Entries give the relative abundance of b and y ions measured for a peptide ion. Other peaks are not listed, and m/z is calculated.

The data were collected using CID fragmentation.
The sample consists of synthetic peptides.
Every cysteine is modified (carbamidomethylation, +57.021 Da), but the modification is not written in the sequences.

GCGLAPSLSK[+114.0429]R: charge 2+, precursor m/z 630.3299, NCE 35
801.458 [1.00] y6; 872.495 [0.30] y7; 459.202 [0.24] b5; 504.289 [0.07] y3; 388.165 [0.06] b4;
556.255 [0.06] b6; 275.081 [0.05] b3; 401.233 [0.05] y6(2+); 521.804 [0.05] y9(2+); 601.819 [0.05] y10(2+);
436.751 [0.04] y7(2+); 1042.600 [0.04] y9; 617.373 [0.03] y4; 704.405 [0.03] y5; 417.257 [0.02] y2;
756.371 [0.02] b8; 985.579 [0.02] y8; 218.059 [0.01] b2; 1085.541 [0.01] b10

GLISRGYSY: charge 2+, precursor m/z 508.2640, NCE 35
747.415 [1.00] b7; 423.211 [0.87] y7(2+); 269.113 [0.71] y2; 834.447 [0.69] b8; 732.331 [0.61] y6;
182.081 [0.41] y1; 845.415 [0.35] y7; 527.330 [0.18] b5; 284.197 [0.13] b3; 417.727 [0.13] b8(2+);
489.198 [0.08] y4; 645.299 [0.08] y5; 171.113 [0.07] b2; 584.352 [0.06] b6; 371.229 [0.04] b4;
432.177 [0.04] y3; 479.753 [0.04] y8(2+)

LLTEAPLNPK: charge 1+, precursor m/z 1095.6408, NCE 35
568.345 [1.00] y5; 639.382 [0.53] y6; 852.483 [0.38] b8; 869.473 [0.21] y8; 768.425 [0.10] y7;
358.208 [0.08] y3; 528.303 [0.08] b5; 625.356 [0.08] b6; 738.440 [0.07] b7; 949.535 [0.05] b9;
471.293 [0.02] y4; 982.557 [0.02] y9

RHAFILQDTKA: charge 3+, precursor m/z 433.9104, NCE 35
625.357 [1.00] b5; 562.283 [0.76] y5; 369.724 [0.74] b6(2+); 512.273 [0.70] b4; 319.198 [0.54] y3;
675.367 [0.54] y6; 338.187 [0.50] y6(2+); 491.267 [0.50] b8(2+); 313.182 [0.48] b5(2+); 541.791 [0.34] b9(2+);
256.640 [0.24] b4(2+); 365.204 [0.18] b3; 738.441 [0.16] b6; 394.729 [0.14] y7(2+); 605.838 [0.14] b10(2+);
281.645 [0.12] y5(2+); 788.451 [0.12] y7; 294.167 [0.10] b2; 147.587 [0.06] b2(2+); 218.150 [0.06] y2;
183.106 [0.04] b3(2+); 468.263 [0.04] y8(2+); 503.782 [0.04] y9(2+); 572.311 [0.04] y10(2+)

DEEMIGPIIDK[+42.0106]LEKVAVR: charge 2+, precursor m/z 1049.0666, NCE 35
1479.889 [1.00] y13; 740.448 [0.71] y13(2+); 991.553 [0.52] y17(2+); 984.620 [0.51] y8; 1422.868 [0.43] y12;
1099.647 [0.36] y9; 711.938 [0.28] y12(2+); 862.511 [0.26] y15(2+); 1212.731 [0.26] y10; 796.990 [0.22] y14(2+);
927.032 [0.21] y16(2+); 572.388 [0.13] y5; 505.160 [0.12] b4; 1592.973 [0.12] y14; 374.119 [0.11] b3;
701.430 [0.11] y6; 814.515 [0.09] y7; 998.486 [0.09] b9; 345.224 [0.07] y3; 1752.909 [0.07] b15;
444.293 [0.06] y4; 606.869 [0.06] y10(2+); 885.402 [0.06] b8; 1923.014 [0.06] b17; 618.244 [0.05] b5;
675.265 [0.04] b6; 1113.513 [0.04] b10; 1325.815 [0.04] y11; 1525.745 [0.04] b13; 912.477 [0.03] b16(2+);
1283.619 [0.03] b11; 550.327 [0.02] y9(2+); 772.318 [0.02] b7; 962.011 [0.02] b17(2+); 1396.703 [0.02] b12;
1823.946 [0.02] b16; 642.313 [0.01] b11(2+); 663.411 [0.01] y11(2+); 876.958 [0.01] b15(2+); 1653.840 [0.01] b14

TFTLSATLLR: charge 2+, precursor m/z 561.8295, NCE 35
874.536 [1.00] y8; 660.404 [0.54] y6; 773.488 [0.26] y7; 249.123 [0.24] b2; 573.372 [0.24] y5;
502.335 [0.22] y4; 288.203 [0.12] y2; 350.171 [0.12] b3; 401.287 [0.10] y3; 463.255 [0.10] b4;
437.771 [0.09] y8(2+); 550.287 [0.08] b5; 621.324 [0.08] b6; 835.456 [0.05] b8; 948.540 [0.05] b9;
722.372 [0.04] b7; 175.119 [0.03] y1; 511.306 [0.01] y9(2+)

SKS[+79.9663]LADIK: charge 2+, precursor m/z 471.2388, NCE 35
260.197 [1.00] y2; 682.281 [0.82] b6; 726.343 [0.15] y6; 216.134 [0.14] b2; 375.224 [0.09] y3;
559.345 [0.09] y5; 147.113 [0.07] y1; 446.261 [0.07] y4; 567.254 [0.07] b5; 795.365 [0.05] b7;
427.723 [0.04] y7(2+); 398.186 [0.03] b7(2+); 383.133 [0.02] b3; 341.644 [0.01] b6(2+)

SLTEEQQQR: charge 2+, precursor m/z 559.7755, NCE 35
459.717 [1.00] y7(2+); 688.315 [0.38] b6; 918.428 [0.32] y7; 817.380 [0.24] y6; 431.214 [0.23] b4;
303.178 [0.15] y2; 201.123 [0.09] b2; 302.171 [0.09] b3; 944.432 [0.09] b8; 816.373 [0.07] b7;
175.119 [0.04] y1; 409.194 [0.02] y6(2+); 516.259 [0.02] y8(2+)

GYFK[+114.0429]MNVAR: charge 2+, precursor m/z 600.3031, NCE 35
490.261 [1.00] y7(2+); 571.792 [0.42] y8(2+); 590.308 [0.28] y5; 832.446 [0.25] y6; 459.267 [0.24] y4;
246.156 [0.22] y2; 954.450 [0.19] b7; 741.339 [0.16] b5; 1025.487 [0.13] b8; 416.727 [0.09] y6(2+);
610.298 [0.09] b4; 345.224 [0.08] y3; 979.514 [0.08] y7; 855.382 [0.05] b6; 175.119 [0.04] y1;
368.160 [0.04] b3; 221.092 [0.03] b2; 513.247 [0.03] b8(2+); 371.173 [0.02] b5(2+); 428.195 [0.02] b6(2+);
477.729 [0.02] b7(2+); 295.658 [0.01] y5(2+); 305.653 [0.01] b4(2+)

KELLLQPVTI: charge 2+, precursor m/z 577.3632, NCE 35
725.456 [1.00] b6; 429.271 [0.92] y4; 597.397 [0.59] b5; 511.816 [0.54] b9(2+); 921.577 [0.53] b8;
557.329 [0.52] y5; 233.150 [0.27] y2; 484.313 [0.14] b4; 1022.624 [0.11] b9; 670.413 [0.10] y6;
371.229 [0.05] b3; 461.292 [0.05] b8(2+); 783.497 [0.04] y7; 411.758 [0.02] b7(2+); 896.582 [0.01] y8

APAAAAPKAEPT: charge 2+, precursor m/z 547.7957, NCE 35
878.473 [1.00] b10; 642.346 [0.90] y6; 453.246 [0.55] b6; 713.383 [0.50] y7; 217.118 [0.48] y2;
784.420 [0.48] y8; 382.208 [0.34] b5; 311.171 [0.29] b4; 512.277 [0.29] y11(2+); 240.134 [0.22] b3;
855.457 [0.19] y9; 488.267 [0.16] b11(2+); 926.494 [0.16] y10; 169.097 [0.07] b2; 749.430 [0.04] b9;
439.740 [0.02] b10(2+); 463.751 [0.02] y10(2+); 678.393 [0.01] b8

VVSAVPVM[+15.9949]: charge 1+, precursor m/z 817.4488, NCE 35
362.174 [1.00] y3; 652.403 [0.12] b7; 456.282 [0.09] b5; 461.243 [0.05] y4; 619.312 [0.04] y6;
357.213 [0.03] b4; 553.334 [0.03] b6; 265.122 [0.02] y2; 718.380 [0.02] y7

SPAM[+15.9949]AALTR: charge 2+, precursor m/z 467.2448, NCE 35
423.729 [1.00] y8(2+); 531.325 [0.85] y5; 749.397 [0.60] y7; 460.288 [0.57] y4; 678.360 [0.51] y6;
375.202 [0.46] y7(2+); 403.165 [0.34] b4; 389.251 [0.31] y3; 339.684 [0.28] y6(2+); 256.129 [0.22] b3;
185.092 [0.21] b2; 545.239 [0.21] b6; 276.167 [0.19] y2; 175.119 [0.18] y1; 658.323 [0.10] b7;
759.371 [0.10] b8; 474.202 [0.09] b5; 230.648 [0.03] y4(2+)

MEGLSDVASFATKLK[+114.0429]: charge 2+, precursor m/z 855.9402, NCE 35
979.557 [1.00] y8; 908.520 [0.83] y7; 674.420 [0.65] y5; 1450.725 [0.55] b14; 821.488 [0.53] y6;
603.382 [0.44] y4; 1280.684 [0.39] y11; 502.335 [0.34] y3; 374.240 [0.31] y2; 1078.625 [0.27] y9;
803.360 [0.25] b8; 261.090 [0.22] b2; 1193.652 [0.20] y10; 732.323 [0.18] b7; 725.866 [0.16] b14(2+);
1337.641 [0.16] b13; 318.112 [0.11] b3; 633.255 [0.11] b6; 890.392 [0.11] b9; 1037.461 [0.10] b10;
597.330 [0.09] y10(2+); 1108.498 [0.09] b11; 790.420 [0.08] y14(2+); 1209.546 [0.07] b12; 431.196 [0.06] b4;
697.388 [0.06] y12(2+); 640.846 [0.04] y11(2+); 518.228 [0.03] b5; 539.816 [0.03] y9(2+); 669.324 [0.03] b13(2+);
490.282 [0.02] y8(2+); 1393.769 [0.02] y12; 454.764 [0.01] y7(2+)